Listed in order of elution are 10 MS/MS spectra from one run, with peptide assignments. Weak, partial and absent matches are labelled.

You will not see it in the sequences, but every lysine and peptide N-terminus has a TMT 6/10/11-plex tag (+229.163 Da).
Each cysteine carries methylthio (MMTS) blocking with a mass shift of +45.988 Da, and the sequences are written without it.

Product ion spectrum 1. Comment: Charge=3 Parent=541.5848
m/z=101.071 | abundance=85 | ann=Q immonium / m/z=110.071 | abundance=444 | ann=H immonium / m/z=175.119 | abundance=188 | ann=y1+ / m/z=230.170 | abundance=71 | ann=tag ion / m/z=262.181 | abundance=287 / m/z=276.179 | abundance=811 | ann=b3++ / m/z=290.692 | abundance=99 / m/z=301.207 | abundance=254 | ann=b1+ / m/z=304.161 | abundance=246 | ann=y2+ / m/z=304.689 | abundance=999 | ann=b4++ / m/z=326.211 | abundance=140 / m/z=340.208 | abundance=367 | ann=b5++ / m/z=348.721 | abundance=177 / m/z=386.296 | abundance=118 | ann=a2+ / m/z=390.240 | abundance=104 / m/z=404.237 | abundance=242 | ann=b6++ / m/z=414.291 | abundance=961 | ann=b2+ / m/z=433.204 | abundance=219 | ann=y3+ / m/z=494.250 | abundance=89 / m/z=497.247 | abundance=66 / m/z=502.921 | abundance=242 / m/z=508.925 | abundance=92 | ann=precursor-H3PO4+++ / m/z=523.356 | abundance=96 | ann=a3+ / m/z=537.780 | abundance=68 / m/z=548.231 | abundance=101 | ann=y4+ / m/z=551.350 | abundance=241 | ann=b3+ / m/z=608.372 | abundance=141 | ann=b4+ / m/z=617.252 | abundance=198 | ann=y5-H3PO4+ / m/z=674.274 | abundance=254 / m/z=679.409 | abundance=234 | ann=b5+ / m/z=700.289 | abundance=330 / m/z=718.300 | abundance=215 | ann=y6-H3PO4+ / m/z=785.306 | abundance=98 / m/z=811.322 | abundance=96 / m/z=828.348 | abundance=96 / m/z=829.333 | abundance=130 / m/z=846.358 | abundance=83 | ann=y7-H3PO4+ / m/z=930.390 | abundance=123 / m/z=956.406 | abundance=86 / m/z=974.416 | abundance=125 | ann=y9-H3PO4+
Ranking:
1. ALHGAQTS(+79.97)DEER	good, 95%
Cleavages seen: 10 of 11
From protein: SRA stem-loop-interacting RNA-binding protein, mitochondrial (Slirp, Q9D8T7)
Species: Mus musculus
Precursor neutral mass: 1621.733 Da

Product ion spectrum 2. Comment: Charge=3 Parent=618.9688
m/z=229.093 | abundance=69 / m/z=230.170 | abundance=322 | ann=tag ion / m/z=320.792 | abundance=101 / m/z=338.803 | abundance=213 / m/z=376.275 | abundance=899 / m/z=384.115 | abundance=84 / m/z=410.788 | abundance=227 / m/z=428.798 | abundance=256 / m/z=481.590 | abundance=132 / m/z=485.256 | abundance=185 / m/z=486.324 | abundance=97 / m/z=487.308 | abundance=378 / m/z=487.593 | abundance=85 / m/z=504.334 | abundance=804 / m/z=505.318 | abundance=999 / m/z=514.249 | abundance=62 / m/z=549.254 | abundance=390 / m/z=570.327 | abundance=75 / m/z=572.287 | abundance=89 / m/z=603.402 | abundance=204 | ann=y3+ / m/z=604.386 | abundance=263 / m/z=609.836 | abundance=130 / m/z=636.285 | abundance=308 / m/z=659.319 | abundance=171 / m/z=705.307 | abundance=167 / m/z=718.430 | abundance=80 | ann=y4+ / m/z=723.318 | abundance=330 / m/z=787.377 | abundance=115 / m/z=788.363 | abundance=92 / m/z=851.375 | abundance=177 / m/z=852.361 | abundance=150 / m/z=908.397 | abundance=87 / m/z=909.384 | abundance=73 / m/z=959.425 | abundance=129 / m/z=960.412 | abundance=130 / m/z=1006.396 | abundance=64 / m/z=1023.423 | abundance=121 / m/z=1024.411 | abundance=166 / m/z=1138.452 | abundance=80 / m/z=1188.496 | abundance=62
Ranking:
1. M(+15.99)GIEFM(+15.99)S(+79.97)DAKR	tentative, 60%
Precursor neutral mass: 1853.885 Da

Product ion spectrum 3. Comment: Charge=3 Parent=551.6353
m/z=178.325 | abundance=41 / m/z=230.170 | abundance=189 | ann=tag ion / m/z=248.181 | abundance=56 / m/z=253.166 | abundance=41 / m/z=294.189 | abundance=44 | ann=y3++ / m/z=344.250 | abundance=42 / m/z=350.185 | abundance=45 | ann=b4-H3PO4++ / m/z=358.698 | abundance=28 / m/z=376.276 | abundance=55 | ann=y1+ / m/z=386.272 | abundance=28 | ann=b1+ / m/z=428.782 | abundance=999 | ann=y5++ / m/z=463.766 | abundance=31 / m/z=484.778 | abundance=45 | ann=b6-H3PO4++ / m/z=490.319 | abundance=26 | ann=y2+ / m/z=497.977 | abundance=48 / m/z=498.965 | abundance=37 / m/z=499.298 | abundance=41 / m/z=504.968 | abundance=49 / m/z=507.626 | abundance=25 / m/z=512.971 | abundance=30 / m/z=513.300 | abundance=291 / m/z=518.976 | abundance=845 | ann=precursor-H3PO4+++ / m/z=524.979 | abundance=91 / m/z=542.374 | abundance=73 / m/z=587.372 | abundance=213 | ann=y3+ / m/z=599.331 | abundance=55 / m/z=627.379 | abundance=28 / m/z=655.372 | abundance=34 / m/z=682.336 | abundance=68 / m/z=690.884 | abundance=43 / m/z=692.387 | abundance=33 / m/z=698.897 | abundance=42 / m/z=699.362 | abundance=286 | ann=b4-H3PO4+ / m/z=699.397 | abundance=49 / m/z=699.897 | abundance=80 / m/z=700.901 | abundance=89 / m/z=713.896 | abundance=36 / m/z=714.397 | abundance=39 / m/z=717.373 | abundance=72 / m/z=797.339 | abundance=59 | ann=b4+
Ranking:
1. RES(+79.97)DIRPNK	firm, 99%
Cleavages seen: 5 of 8
From protein: [F-actin]-monooxygenase MICAL2 (Mical2, Q8BML1)
Species: Mus musculus
Precursor neutral mass: 1651.884 Da

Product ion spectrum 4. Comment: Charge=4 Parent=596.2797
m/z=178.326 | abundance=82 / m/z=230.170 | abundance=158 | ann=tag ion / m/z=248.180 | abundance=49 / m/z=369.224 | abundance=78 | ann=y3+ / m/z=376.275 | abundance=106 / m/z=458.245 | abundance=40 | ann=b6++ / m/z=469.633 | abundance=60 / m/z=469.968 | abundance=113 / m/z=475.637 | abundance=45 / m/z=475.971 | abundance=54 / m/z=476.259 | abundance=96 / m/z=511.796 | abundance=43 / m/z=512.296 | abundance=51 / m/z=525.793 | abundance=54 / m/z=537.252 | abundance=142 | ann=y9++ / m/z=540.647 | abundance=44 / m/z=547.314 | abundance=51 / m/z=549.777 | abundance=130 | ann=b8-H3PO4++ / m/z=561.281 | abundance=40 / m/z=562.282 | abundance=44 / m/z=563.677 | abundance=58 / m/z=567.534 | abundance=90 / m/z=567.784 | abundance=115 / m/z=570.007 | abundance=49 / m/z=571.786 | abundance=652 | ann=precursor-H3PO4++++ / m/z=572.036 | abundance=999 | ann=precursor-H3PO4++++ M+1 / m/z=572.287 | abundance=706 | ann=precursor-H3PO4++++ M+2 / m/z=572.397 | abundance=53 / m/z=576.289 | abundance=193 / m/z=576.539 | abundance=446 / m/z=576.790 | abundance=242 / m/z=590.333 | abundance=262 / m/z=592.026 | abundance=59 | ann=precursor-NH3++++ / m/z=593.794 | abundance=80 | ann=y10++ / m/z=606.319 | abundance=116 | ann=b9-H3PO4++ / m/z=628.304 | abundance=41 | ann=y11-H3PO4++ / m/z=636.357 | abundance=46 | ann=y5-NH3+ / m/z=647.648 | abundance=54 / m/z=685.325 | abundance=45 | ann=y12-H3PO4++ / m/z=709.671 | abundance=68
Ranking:
1. DASQQRNS(+79.97)LPSSCQRPPR	good, 90%
Cleavages seen: 4 of 17
From protein: Acetyl-CoA carboxylase 2 (Acacb, E9Q4Z2)
Species: Mus musculus
Precursor neutral mass: 2381.090 Da

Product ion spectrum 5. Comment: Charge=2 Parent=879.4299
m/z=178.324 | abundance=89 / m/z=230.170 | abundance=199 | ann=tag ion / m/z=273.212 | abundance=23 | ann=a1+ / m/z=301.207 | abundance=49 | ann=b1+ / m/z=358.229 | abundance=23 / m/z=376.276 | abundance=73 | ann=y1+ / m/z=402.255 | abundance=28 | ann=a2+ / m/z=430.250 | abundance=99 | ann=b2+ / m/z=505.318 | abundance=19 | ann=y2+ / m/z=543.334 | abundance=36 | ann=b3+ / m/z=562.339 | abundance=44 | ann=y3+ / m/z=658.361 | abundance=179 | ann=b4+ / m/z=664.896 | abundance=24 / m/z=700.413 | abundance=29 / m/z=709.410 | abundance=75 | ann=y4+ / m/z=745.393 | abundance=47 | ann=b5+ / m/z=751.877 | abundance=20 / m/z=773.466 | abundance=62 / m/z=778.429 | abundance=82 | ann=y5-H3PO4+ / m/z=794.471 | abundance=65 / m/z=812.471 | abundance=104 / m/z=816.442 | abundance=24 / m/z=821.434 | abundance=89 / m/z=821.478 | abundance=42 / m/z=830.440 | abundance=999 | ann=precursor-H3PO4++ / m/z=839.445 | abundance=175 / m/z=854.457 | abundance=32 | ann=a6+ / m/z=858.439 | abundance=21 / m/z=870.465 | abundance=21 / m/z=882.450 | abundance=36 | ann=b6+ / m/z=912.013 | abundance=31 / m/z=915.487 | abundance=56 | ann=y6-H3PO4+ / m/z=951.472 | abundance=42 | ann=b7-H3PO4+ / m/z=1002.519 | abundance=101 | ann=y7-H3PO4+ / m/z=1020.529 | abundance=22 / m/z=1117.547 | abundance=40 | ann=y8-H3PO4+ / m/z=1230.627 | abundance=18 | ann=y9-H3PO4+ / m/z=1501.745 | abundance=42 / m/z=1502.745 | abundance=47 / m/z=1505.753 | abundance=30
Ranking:
1. AEIDSHS(+79.97)FGEK	firm, 99%
Cleavages seen: 10 of 10
From protein: BCL2/adenovirus E1B 19 kDa protein-interacting protein 3 (Bnip3, O55003)
Species: Mus musculus
Precursor neutral mass: 1756.845 Da

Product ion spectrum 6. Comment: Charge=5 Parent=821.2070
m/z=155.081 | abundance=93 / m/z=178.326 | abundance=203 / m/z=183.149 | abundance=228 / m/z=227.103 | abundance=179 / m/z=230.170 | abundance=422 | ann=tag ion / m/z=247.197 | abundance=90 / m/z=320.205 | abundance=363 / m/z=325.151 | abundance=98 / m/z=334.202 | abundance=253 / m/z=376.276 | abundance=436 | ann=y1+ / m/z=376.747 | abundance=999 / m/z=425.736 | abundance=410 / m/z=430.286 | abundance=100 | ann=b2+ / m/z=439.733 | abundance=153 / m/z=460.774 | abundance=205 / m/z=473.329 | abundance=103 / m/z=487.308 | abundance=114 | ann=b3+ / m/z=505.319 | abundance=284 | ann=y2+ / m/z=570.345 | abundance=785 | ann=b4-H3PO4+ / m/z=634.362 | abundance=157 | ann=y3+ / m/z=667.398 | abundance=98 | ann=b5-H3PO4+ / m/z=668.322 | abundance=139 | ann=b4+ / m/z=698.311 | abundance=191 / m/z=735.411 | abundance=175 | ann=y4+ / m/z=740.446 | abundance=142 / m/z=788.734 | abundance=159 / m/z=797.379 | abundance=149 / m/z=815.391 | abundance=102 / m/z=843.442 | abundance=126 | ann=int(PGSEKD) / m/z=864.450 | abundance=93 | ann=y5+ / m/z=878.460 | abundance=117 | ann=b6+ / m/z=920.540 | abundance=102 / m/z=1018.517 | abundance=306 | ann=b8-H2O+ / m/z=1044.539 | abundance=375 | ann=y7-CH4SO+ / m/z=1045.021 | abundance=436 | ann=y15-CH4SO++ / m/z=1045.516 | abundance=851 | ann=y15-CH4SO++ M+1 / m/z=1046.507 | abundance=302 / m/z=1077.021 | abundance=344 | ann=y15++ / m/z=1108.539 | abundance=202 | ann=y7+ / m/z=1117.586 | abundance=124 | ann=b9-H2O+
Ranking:
1. TVGT(+79.97)PIASVPGSTNTGTVPGSEKDSDPM(+15.99)ETEEK	good, 90%
Cleavages seen: 11 of 32
From protein: 26S proteasome non-ATPase regulatory subunit 1 (Psmd1, Q3TXS7)
Species: Mus musculus
Precursor neutral mass: 4100.999 Da

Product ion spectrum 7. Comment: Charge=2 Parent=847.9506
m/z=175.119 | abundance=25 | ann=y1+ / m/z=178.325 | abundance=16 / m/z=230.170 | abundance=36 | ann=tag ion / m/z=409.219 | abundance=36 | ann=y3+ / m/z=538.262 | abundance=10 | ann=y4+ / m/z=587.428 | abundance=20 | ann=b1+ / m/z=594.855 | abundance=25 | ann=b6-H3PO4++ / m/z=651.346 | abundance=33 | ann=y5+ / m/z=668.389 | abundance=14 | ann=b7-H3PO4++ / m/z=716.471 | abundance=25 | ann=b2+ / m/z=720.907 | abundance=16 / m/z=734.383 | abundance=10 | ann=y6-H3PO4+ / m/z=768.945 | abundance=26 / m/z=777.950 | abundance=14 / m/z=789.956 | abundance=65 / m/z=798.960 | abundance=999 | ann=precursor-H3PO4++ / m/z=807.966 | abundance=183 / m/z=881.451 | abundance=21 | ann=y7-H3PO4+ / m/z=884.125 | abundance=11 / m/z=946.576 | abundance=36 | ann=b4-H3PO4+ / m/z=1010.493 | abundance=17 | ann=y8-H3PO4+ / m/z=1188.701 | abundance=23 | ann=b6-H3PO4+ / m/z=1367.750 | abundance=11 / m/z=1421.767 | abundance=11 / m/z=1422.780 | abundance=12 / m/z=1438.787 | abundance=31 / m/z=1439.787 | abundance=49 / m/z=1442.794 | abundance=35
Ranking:
1. KEFT(+79.97)LEFSR	firm, 99%
Cleavages seen: 6 of 8
Precursor neutral mass: 1693.887 Da

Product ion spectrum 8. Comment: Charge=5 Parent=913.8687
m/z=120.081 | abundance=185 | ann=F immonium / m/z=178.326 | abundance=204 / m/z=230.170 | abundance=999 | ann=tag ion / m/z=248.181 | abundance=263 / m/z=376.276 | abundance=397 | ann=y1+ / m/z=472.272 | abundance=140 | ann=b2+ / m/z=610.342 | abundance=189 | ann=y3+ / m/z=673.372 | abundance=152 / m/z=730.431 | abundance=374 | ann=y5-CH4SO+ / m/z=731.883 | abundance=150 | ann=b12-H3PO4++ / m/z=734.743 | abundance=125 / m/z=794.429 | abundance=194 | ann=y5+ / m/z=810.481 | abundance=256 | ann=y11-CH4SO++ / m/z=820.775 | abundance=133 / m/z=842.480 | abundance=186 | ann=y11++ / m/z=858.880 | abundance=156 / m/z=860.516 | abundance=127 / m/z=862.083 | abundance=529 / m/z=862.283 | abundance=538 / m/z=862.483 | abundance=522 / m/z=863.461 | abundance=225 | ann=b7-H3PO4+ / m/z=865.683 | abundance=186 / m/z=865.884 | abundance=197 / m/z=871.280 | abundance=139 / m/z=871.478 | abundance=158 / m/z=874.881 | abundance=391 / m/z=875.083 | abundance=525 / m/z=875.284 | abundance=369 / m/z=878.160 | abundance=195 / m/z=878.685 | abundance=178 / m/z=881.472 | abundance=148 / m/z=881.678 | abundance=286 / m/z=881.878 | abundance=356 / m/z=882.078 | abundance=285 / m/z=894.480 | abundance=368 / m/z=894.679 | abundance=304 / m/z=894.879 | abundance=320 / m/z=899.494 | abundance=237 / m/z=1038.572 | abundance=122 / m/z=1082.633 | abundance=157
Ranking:
1. QNPS(+79.97)PGARLSQDKQS(+79.97)LAEEQVTAFVNKPSM(+15.99)SK	tentative, 40%
2. QNPSPGARLS(+79.97)QDKQS(+79.97)LAEEQVTAFVNKPSM(+15.99)SK	speculative, 5%
3. QNPS(+79.97)PGARLSQDKQSLAEEQVT(+79.97)AFVNKPSM(+15.99)SK	speculative, 5%
Precursor neutral mass: 4564.307 Da

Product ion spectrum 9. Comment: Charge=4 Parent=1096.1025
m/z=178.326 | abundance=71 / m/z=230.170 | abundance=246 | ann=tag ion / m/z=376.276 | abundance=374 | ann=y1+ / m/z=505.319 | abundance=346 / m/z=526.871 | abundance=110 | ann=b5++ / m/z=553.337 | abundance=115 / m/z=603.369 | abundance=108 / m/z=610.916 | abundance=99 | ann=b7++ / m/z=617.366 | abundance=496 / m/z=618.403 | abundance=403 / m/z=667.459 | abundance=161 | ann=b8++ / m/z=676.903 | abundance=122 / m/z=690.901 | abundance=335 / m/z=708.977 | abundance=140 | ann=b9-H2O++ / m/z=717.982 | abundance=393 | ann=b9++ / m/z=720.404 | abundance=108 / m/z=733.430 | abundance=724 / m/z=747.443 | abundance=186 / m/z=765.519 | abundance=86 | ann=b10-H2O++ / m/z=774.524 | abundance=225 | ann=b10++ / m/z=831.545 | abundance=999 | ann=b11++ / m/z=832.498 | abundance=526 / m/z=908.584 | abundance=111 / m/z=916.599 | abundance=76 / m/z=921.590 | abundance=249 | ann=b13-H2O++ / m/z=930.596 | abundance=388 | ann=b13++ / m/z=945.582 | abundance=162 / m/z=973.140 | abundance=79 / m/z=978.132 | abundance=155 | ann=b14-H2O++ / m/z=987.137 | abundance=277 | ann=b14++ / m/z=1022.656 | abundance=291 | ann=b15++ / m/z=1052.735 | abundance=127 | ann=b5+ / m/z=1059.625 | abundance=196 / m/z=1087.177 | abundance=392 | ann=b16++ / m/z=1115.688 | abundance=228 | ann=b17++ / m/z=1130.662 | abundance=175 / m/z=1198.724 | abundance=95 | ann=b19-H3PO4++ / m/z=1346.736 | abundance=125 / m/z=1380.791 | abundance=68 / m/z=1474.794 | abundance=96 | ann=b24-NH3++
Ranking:
1. RKPVLPALTINPTIAEGPS(+79.97)PTSEGASEANLVDLQK	fair, 75%
2. RKPVLPALTINPTIAEGPSPTSEGAS(+79.97)EANLVDLQK	speculative, 5%
Precursor neutral mass: 4380.381 Da

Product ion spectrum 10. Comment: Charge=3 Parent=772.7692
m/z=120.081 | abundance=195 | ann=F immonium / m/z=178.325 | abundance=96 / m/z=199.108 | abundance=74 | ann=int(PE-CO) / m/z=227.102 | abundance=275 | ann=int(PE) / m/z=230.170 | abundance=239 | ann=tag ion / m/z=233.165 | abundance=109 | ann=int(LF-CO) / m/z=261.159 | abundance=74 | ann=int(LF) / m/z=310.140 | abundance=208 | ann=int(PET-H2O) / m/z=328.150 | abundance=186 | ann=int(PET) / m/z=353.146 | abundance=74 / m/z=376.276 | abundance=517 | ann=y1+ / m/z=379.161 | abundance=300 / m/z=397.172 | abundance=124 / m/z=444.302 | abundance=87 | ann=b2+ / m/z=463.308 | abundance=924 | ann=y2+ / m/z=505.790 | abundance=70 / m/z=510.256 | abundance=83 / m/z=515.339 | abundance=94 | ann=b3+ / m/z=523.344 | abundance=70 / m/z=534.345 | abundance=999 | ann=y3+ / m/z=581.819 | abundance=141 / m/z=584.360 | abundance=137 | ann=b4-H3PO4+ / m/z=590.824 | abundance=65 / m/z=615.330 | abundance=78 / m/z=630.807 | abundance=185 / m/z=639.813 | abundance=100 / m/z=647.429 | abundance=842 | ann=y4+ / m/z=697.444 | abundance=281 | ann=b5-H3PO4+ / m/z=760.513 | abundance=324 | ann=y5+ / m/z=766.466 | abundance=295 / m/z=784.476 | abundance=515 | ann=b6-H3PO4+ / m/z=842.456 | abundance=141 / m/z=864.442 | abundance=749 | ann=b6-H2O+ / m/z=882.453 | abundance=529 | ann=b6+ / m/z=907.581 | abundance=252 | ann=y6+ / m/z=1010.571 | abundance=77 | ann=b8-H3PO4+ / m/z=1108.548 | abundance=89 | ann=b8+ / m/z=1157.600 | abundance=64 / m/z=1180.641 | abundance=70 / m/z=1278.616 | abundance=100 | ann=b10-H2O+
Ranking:
1. TLAS(+79.97)LSPETSLFIIASK	firm, 98%
Cleavages seen: 10 of 16
Precursor neutral mass: 2315.286 Da

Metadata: Sample from Mus musculus. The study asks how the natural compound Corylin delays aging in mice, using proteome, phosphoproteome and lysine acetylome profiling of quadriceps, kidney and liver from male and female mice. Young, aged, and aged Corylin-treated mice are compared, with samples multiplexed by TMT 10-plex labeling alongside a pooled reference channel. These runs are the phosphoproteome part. Sample details: strain: C57BL/6J; material: quadriceps muscle; extract: TiO2 phosphopeptide enrichment (acetyl-lysine flow-through); sex: male; mixed groups: young, aged, aged + Corylin, pooled reference. Protease used: trypsin. MS instrument: Orbitrap Fusion Lumos.